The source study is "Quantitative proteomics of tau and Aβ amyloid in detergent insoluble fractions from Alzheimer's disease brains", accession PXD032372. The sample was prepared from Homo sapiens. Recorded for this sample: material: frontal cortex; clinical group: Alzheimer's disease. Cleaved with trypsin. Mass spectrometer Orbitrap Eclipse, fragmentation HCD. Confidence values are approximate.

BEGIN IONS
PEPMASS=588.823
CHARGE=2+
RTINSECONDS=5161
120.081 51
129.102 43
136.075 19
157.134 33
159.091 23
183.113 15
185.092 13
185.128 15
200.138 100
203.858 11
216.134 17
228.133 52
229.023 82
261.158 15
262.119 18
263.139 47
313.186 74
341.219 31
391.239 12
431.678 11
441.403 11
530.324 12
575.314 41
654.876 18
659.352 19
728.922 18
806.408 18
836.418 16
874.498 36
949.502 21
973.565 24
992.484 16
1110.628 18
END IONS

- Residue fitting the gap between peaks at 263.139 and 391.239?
  Peak-to-peak difference 128.100; matches lysine (K), residue mass 128.095.

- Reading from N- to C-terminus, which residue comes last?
  F, phenylalanine.

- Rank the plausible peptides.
  #1 NLLFNPSKPF (almost certain)

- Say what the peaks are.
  {"263.139": "y2+", "391.239": "y3+", "575.314": "y5+", "836.418": "y7+", "949.502": "y8+", "228.133": "b2+", "341.219": "b3+", "200.138": "a2+", "313.186": "internal-PSK", "120.081": "immonium F"}

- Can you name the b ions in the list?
  b2 and b3.

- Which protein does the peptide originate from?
  Neurofibromin (NF1, P21359), residues 355 to 364.

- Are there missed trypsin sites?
  It has none.